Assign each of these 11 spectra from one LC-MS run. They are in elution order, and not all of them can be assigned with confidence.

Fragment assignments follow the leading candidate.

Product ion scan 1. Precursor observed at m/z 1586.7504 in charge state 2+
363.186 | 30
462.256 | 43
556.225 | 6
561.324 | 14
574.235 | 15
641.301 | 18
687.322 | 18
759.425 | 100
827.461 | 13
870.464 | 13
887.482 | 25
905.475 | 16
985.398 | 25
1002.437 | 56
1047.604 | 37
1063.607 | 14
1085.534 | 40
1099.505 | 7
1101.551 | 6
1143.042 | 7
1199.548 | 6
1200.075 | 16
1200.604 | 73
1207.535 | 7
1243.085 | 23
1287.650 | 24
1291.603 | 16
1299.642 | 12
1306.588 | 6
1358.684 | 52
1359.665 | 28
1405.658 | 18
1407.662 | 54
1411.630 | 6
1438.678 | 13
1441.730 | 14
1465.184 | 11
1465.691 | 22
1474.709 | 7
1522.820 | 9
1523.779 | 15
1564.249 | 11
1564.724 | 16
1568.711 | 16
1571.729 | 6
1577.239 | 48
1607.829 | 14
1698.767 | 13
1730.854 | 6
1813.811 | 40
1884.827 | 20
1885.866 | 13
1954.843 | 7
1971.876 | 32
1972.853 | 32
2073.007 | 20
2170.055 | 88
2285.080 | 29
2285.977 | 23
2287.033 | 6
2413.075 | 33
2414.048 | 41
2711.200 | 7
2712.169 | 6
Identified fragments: {"y3 +SEK": 363.186, "y4 +V": 462.256, "y5 +V": 561.324, "y7 +PT": 759.425, "y8 +Q": 887.482, "y11 +PSE": 1200.604, "y12 +S": 1287.650, "y13 +A": 1358.684, "y16 +KED": 1730.854, "y20": 2073.007, "y21 +P": 2170.055, "y21^2+": 1085.534, "y24^2+ +SNN": 1243.085, "y25^2+ +I": 1299.642, "y27^2+ +SE": 1407.662, "y28^2+ +D": 1465.184, "b5": 574.235, "b6 +I": 687.322, "b9 +SNN": 1002.437, "b10 +P": 1099.505, "b16": 1698.767, "b17 +D": 1813.811, "b18 +A": 1884.827, "b19 +S": 1971.876, "b23": 2413.075, "y8-17": 870.464, "b5-18": 556.225, "b9-17": 985.398, "b19-17": 1954.843, "p-18^2+": 1577.239, "y28^2+ isotope": 1465.691}
Candidates, best first:
* IEDSEISNNPPGSTKEDASPSEQPTVVSEK via the M+1 peak, secure

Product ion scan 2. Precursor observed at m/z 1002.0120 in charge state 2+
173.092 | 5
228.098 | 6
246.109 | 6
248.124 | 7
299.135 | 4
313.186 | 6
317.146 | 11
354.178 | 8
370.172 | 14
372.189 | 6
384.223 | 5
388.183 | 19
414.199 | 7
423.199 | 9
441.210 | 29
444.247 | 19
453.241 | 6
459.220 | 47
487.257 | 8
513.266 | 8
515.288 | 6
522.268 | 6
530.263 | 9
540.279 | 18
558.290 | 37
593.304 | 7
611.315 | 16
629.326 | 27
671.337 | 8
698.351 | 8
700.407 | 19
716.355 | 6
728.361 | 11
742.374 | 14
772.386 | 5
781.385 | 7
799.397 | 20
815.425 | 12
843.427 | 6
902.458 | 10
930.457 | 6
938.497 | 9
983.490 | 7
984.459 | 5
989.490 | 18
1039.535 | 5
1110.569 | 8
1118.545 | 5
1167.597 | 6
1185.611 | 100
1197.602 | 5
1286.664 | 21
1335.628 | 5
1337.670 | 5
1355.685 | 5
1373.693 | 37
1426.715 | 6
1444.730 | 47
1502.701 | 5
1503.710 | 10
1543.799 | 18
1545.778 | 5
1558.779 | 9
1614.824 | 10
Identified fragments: {"y3 +TAG": 248.124, "y5 +PV": 444.247, "y6 +A": 515.288, "y8 +GK": 700.407, "y9 +N(+0.98)": 815.425, "y10 +S": 902.458, "y11 +S": 989.490, "y13 +PV": 1185.611, "y13^2+": 593.304, "y14 +T": 1286.664, "y15 +S": 1373.693, "y16 +A": 1444.730, "y17 +V": 1543.799, "y18 +A": 1614.824, "b3 +SSA": 246.109, "b4 +A": 317.146, "b5 +A": 388.183, "b6 +A": 459.220, "b7 +V": 558.290, "b8 +A": 629.326, "b9 +S": 716.355, "b18": 1558.779, "y13-18": 1167.597, "y15-18": 1355.685, "y16-18": 1426.715, "b3-18": 228.098, "b4-18": 299.135, "b5-18": 370.172, "b6-18": 441.210, "b7-18": 540.279, "b8-18": 611.315, "b9-18": 698.351, "b10-18": 799.397, "internal-TA": 173.092, "internal-AAAV": 313.186, "internal-N(+0.98)GKA": 372.189}
Candidates, best first:
* SSAAAAVASTPVSSN(+0.98)GKAPVTAG via the M+1 peak, probable

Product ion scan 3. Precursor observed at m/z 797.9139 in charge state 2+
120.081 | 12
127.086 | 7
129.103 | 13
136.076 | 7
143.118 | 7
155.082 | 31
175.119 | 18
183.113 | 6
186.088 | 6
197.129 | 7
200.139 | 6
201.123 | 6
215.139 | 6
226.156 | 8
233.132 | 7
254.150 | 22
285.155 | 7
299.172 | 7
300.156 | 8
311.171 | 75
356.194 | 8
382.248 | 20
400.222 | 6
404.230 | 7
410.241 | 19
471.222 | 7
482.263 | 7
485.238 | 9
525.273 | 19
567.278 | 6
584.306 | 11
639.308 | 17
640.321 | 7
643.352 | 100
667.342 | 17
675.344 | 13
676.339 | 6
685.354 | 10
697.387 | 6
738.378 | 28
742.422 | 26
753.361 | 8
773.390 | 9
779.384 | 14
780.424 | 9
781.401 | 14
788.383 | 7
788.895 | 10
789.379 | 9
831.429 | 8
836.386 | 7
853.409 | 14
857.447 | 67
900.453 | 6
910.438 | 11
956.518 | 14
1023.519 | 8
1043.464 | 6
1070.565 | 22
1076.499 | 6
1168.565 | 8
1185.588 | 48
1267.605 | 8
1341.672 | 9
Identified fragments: {"y1 +R": 175.119, "y3 +TQ": 404.230, "y6 +PAA": 643.352, "y7 +V": 742.422, "y8 +D": 857.447, "y9 +V": 956.518, "y10 +N": 1070.565, "y11 +D": 1185.588, "y13 +GV": 1341.672, "b2 +(+26.02)-AG": 155.082, "b3 +V": 254.150, "b4 +G": 311.171, "b5 +V": 410.241, "b6 +D": 525.273, "b7 +N": 639.308, "b8 +V": 738.378, "b9 +D": 853.409, "y11-17": 1168.565, "b9-17": 836.386, "a2": 127.086, "a3": 226.156, "a5": 382.248, "internal-VP": 197.129}
Candidates, best first:
* (+26.02)-AGVGVDNVDVPAATQR, probable

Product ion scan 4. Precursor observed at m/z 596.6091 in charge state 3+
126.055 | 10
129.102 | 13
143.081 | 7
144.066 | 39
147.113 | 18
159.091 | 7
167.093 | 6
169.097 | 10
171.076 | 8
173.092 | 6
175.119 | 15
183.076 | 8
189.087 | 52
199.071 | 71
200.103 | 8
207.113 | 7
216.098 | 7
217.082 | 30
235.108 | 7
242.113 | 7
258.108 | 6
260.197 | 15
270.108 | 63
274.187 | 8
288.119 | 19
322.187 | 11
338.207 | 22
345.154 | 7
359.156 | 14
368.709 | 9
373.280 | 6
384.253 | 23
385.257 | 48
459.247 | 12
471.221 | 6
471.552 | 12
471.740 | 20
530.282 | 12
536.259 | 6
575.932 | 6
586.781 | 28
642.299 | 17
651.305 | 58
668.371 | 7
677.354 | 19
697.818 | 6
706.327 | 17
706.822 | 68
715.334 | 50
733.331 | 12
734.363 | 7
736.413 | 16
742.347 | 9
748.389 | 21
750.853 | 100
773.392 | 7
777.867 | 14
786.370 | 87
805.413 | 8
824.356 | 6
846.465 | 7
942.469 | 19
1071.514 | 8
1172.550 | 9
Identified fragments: {"y1 +R": 175.119, "y2 +F": 322.187, "y3 +H": 459.247, "y4 +A": 530.282, "y5 +F": 677.354, "y6 +A": 748.389, "y7 +H(+57.02)": 942.469, "y7^2+": 471.740, "y8 +E": 1071.514, "y8^2+": 536.259, "y9 +T": 1172.550, "y9^2+": 586.781, "y10^2+ +E": 651.305, "y11^2+ +Q": 715.334, "y12^2+ +A": 750.853, "y13^2+ +A": 786.370, "b2 +DT": 217.082, "b3 +A": 288.119, "b4 +A": 359.156, "y10-18^2+": 642.299, "y11-18^2+": 706.327, "y11-17^2+": 706.822, "b2-18": 199.071, "b3-18": 270.108, "a2": 189.087, "internal-AA": 143.081, "internal-TA": 173.092, "internal-AQ": 200.103, "internal-QE": 258.108}
Candidates, best first:
* DTAAQETEH(+57.02)AFAHFR, favoured

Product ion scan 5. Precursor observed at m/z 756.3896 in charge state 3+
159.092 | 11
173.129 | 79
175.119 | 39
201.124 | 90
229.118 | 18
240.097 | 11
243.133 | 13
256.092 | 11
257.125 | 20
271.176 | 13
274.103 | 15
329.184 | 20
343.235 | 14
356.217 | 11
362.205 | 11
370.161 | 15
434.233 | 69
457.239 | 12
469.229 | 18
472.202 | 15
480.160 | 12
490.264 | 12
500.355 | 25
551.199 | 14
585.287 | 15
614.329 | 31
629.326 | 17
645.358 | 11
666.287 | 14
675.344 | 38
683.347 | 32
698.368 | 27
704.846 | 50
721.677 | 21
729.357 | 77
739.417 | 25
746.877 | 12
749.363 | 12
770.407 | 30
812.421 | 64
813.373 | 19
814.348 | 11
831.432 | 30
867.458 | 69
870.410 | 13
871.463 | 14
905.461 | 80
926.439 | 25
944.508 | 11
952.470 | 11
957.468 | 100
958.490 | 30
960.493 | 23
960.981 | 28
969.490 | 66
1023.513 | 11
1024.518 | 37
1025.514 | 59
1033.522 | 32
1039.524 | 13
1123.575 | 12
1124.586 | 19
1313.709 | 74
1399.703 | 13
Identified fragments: {"y3 +PVK": 343.235, "y7": 770.407, "y8 +P": 867.458, "y8^2+": 434.233, "y13^2+": 698.368, "y15^2+ +LD": 812.421, "y16^2+ +W": 905.461, "y17^2+ +Q": 969.490, "y18^2+ +Q": 1033.522, "b2 +SL": 201.124, "b3 +Q": 329.184, "b4 +Q": 457.239, "b9": 1124.586, "b12 +SST": 1399.703, "y14-18^2+": 746.877, "y17-18^2+": 960.493, "y17-17^2+": 960.981, "y18-18^2+": 1024.518, "a2": 173.129, "internal-LD": 229.118, "internal-QQ": 257.125, "imm(W)": 159.092}
Candidates, best first:
* SLQQWLDRPSSTPPESNPVK via the M+1 peak, probable

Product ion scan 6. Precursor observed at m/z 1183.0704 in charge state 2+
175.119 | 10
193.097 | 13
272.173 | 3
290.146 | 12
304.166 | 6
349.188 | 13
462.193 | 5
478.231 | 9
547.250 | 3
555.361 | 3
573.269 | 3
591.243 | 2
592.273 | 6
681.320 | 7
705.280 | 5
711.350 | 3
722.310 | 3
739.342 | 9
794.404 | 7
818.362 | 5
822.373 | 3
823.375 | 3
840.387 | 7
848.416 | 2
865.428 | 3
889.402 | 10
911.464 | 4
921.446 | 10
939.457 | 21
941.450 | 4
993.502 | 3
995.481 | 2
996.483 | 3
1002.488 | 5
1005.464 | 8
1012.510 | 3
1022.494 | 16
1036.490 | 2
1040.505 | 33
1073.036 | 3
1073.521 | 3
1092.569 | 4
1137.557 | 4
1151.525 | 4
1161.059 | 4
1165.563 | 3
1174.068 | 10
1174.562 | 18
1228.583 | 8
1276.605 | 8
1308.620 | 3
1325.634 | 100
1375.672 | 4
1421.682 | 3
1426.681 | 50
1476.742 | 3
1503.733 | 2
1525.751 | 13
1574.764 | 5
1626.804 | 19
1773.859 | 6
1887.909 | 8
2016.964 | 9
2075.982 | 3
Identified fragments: {"y1 +R": 175.119, "y2 +D": 290.146, "y4 +GD": 462.193, "y5 +E": 591.243, "y6 +N": 705.280, "y7 +L": 818.362, "y8 +A": 889.402, "y9 +I": 1002.488, "y11 +PE": 1228.583, "y12 +P": 1325.634, "y13 +T": 1426.681, "y14 +V": 1525.751, "y15 +T": 1626.804, "y16 +F": 1773.859, "y17 +N": 1887.909, "y18 +E": 2016.964, "y19^2+ +K": 1073.036, "b2 +(+57.02)-YK": 349.188, "b3 +E": 478.231, "b4 +N": 592.273, "b5 +F": 739.342, "b6 +T": 840.387, "b7 +V": 939.457, "b8 +T": 1040.505, "b9 +P": 1137.557, "b12 +PEI": 1476.742, "b18": 2075.982, "b5-17": 722.310, "b6-18": 822.373, "b7-18": 921.446, "b8-18": 1022.494, "a1": 193.097, "a5": 711.350, "a7": 911.464, "a8": 1012.510, "p-18^2+": 1174.068, "p-17^2+": 1174.562}
Candidates, best first:
* (+57.02)-YKENFTVTPPEIALNEGDDR, favoured
* YK(+57.02)ENFTVTPPEIALNEGDDR, outside chance
Too few site-determining ions to place the modification firmly.

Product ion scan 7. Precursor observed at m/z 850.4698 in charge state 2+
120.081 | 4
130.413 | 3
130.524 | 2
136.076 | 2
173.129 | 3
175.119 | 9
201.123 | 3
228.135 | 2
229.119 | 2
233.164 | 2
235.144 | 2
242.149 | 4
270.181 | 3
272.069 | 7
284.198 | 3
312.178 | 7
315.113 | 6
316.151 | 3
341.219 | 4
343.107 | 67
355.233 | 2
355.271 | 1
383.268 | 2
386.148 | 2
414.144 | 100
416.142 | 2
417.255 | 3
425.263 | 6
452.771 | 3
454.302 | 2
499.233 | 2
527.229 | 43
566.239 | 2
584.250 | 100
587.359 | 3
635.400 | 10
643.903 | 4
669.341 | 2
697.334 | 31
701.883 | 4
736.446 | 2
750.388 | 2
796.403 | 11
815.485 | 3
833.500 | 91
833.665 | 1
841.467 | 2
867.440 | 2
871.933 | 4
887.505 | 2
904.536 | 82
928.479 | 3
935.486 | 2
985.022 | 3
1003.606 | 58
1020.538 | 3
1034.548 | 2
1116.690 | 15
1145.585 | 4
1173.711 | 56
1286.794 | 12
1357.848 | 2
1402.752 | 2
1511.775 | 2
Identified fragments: {"y1 +R": 175.119, "y2 +H": 312.178, "y3 +L": 425.263, "y5 +PI": 635.400, "y6 +T": 736.446, "y7 +P": 833.500, "y8 +A": 904.536, "y8^2+": 452.771, "y9 +V": 1003.606, "y10 +L": 1116.690, "y11 +G": 1173.711, "y11^2+": 587.359, "y12 +L": 1286.794, "y12^2+": 643.903, "b3 +C(+39.99)GA": 272.069, "b4 +A": 343.107, "b5 +A": 414.144, "b6 +L": 527.229, "b7 +G": 584.250, "b8 +L": 697.334, "b9 +V": 796.403, "b10 +A": 867.440, "y7-18": 815.485, "y8-17": 887.505, "b7-18": 566.239, "a4": 315.113, "a5": 386.148, "a6": 499.233, "a8": 669.341, "p-18^2+": 841.467, "internal-ALG": 242.149, "internal-GLV": 270.181, "internal-LGL": 284.198, "internal-GLVA": 341.219, "internal-ALGL": 355.233, "internal-LGLV": 383.268}
Candidates, best first:
* C(+39.99)GAAALGLVAPTPILHR, favoured

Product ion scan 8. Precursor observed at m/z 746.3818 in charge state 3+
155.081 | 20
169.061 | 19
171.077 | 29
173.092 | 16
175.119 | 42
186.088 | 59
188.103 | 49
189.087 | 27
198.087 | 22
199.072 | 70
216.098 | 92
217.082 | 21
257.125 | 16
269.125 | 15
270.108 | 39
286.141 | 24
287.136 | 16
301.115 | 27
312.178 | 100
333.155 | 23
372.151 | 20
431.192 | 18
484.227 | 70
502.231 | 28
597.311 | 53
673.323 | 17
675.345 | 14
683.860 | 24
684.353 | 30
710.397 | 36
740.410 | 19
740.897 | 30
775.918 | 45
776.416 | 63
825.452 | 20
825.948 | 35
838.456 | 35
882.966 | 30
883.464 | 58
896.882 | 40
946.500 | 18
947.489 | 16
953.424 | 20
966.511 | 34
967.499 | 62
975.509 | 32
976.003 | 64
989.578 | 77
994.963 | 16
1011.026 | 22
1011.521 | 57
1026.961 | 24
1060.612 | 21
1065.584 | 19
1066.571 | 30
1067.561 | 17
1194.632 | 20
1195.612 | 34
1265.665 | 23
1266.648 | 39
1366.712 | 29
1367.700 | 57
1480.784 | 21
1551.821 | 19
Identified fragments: {"y1 +R": 175.119, "y2 +H": 312.178, "y4 +GD": 484.227, "y5 +L": 597.311, "y6 +L": 710.397, "y7 +Q": 838.456, "y8 +Q(+0.98)": 967.499, "y9 +V": 1066.571, "y10 +E": 1195.612, "y11 +A": 1266.648, "y12 +T": 1367.700, "y12^2+": 684.353, "y13 +L": 1480.784, "y13^2+": 740.897, "y14 +A": 1551.821, "y14^2+": 776.416, "y15^2+ +V": 825.948, "y16^2+ +D": 883.464, "y17^2+ +Q": 947.489, "y18^2+ +G": 976.003, "y19^2+ +A": 1011.521, "b2 +NT": 216.098, "b3 +A": 287.136, "y12-18^2+": 675.345, "b2-18": 198.087, "b2-17": 199.072, "b3-18": 269.125, "b3-17": 270.108, "a2": 188.103, "internal-TA-18": 155.081, "internal-TA": 173.092, "internal-GQ": 186.088, "internal-AGQ": 257.125, "internal-DVA": 286.141, "internal-GQD": 301.115, "internal-AGQD": 372.151}
Candidates, best first:
* NTAGQDVALTAEVQ(+0.98)QLLGDHR, probable

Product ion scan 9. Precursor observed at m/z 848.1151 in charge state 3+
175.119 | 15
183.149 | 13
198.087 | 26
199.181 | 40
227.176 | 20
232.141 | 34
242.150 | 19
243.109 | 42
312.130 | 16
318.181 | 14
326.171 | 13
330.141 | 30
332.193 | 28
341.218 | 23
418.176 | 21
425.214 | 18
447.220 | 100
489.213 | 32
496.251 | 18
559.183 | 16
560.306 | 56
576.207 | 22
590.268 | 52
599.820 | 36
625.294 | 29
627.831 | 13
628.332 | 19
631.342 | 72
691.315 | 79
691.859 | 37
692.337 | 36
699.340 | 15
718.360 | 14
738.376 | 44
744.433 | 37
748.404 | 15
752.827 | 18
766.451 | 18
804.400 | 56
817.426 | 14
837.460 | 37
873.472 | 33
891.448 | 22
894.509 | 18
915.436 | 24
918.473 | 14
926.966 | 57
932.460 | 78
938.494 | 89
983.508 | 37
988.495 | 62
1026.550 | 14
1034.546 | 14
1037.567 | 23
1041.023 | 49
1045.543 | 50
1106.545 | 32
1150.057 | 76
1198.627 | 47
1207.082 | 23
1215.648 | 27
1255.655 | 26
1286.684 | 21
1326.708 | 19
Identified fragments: {"y1 +R": 175.119, "y2 +G": 232.141, "y5 +GWD": 590.268, "y6 +T": 691.315, "y7 +L": 804.400, "y8 +Q": 932.460, "y9 +I": 1045.543, "y11 +GL": 1215.648, "y12 +A": 1286.684, "b5": 418.176, "b6 +A": 489.213, "b13^2+": 627.831, "b15^2+ +AG": 691.859, "b16^2+ +L": 748.404, "y3-17": 330.141, "y8-17": 915.436, "y11-17": 1198.627, "y11-17^2+": 599.820, "b6-64": 425.214, "internal-AGL": 242.150, "b13^2+ isotope": 628.332}
Candidates, best first:
* AAM(+15.99)GAAPLKENLAAGLIQLTGWDGR via the M+2 peak, secure

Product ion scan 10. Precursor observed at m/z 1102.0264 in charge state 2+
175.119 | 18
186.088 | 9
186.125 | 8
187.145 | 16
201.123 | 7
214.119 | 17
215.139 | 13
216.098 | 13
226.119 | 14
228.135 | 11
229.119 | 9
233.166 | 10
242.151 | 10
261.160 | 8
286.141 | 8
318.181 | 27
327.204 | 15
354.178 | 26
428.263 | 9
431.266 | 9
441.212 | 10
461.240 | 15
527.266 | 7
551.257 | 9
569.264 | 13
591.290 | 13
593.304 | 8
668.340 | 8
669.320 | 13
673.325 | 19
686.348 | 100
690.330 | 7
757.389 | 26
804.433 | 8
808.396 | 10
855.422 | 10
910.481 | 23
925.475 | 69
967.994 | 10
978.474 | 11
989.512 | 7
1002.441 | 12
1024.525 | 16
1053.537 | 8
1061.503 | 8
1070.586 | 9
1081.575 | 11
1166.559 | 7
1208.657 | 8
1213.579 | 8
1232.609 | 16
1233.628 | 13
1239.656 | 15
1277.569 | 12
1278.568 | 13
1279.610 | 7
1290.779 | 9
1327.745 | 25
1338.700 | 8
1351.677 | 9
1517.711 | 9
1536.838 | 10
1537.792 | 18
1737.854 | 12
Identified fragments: {"y4": 461.240, "y6 +PQ": 686.348, "y7 +A": 757.389, "y9 +PA": 925.475, "y10 +Q": 1053.537, "b2 +NV": 214.119, "b3 +I": 327.204, "b7": 855.422, "b8 +M(+15.99)": 1002.441, "b10 +FQ": 1277.569, "y2-18": 228.135, "y2-17": 229.119, "y6-18": 668.340, "y6-17": 669.320, "b6-18": 690.330, "b10-64": 1213.579, "a2": 186.125, "internal-PQQ": 354.178, "internal-PQQS": 441.212, "internal-PAAPQQ": 593.304, "b10 isotope": 1278.568}
Candidates, best first:
* NVIYSMFM(+15.99)FQPAAPQQSQV via the M+1 peak, secure

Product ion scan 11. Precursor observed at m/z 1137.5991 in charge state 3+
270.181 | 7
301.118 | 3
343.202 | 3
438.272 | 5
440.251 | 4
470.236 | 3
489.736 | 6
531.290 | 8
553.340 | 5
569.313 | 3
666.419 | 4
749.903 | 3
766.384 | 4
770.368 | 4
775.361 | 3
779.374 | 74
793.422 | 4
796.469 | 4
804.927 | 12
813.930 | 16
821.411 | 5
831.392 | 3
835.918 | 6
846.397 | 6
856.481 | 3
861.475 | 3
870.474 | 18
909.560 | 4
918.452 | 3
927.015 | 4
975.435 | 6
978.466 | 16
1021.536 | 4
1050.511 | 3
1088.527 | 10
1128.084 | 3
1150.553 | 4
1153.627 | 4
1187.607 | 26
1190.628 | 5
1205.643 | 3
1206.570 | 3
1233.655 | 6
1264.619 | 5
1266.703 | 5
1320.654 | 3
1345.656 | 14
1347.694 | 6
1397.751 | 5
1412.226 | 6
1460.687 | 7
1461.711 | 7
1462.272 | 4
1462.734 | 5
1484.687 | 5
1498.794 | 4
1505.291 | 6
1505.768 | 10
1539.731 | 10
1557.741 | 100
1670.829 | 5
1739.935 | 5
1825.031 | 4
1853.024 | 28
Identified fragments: {"y5": 531.290, "y7 +ED": 775.361, "y8 +A": 846.397, "y9 +E": 975.435, "y10 +L": 1088.527, "y13 +GTV": 1345.656, "y14 +N(+0.98)": 1460.687, "y15 +P": 1557.741, "y15^2+": 779.374, "y16 +L": 1670.829, "y16^2+": 835.918, "y23^2+": 1233.655, "y25^2+ +DI": 1347.694, "y26^2+ +E": 1412.226, "b3 +VGL": 270.181, "b8": 831.392, "b11 +ISR": 1187.607, "b13 +PL": 1397.751, "b14 +T": 1498.794, "b14^2+": 749.903, "b15^2+ +Q": 813.930, "b16 +L": 1739.935, "b16^2+": 870.474, "b17 +L": 1853.024, "b17^2+": 927.015, "y15-18": 1539.731, "y15-18^2+": 770.368, "b6-18": 569.313, "b15-18^2+": 804.927, "b16-18^2+": 861.475, "a17": 1825.031, "internal-PLTQ": 440.251, "internal-PLTQLL": 666.419}
Candidates, best first:
* VGLMSVEDISRPLTQLLPN(+0.98)GTVLEAEDTSPAR via the M+1 peak, probable

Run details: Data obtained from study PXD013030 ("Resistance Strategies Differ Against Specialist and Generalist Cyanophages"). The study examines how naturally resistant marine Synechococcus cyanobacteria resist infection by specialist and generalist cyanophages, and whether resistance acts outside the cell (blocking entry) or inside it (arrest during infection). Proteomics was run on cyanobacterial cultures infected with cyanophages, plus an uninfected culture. Proteins extracted in 2% SDC with sonication, reduced, alkylated and digested twice with trypsin, desalted on C18 tips; label-free reverse-phase nanoLC (180 min gradient) on a Q Exactive Plus, positive mode, top-10 HCD. Recorded for this sample: organism: Synechococcus; treatment: cyanophage infection. Protease: trypsin. The peptide ions were fragmented by HCD.